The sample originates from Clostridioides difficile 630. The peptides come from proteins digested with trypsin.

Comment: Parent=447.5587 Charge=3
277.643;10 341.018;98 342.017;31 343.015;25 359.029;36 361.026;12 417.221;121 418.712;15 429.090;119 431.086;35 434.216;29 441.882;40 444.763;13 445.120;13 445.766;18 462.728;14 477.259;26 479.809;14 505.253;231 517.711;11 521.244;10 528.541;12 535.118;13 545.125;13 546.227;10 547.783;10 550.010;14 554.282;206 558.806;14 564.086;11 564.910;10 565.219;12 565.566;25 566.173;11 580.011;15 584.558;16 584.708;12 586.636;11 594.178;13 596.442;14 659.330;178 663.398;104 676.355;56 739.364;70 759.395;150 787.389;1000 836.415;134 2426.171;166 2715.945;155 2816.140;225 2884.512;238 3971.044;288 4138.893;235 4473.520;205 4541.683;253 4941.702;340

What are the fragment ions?
417.221 (y4), 554.282 (y5 +H), 277.643 (y5 2+), 739.364 (y7 +GQ), 836.415 (y8 +P), 418.712 (y8 2+), 434.216 (b3 +RNY), 505.253 (b4 +A), 659.330 (b6 +PG), 787.389 (b7 +Q), 462.728 (b8 2+ +H), 477.259 (a4), 759.395 (a7), 441.882 (prec-NH3 3+)

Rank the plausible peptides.
RNYAPGQHGQGR
Estimated probability: 99%

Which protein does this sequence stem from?
Small ribosomal subunit protein uS4 (rpsD, Q18CI6), residues 36 to 47.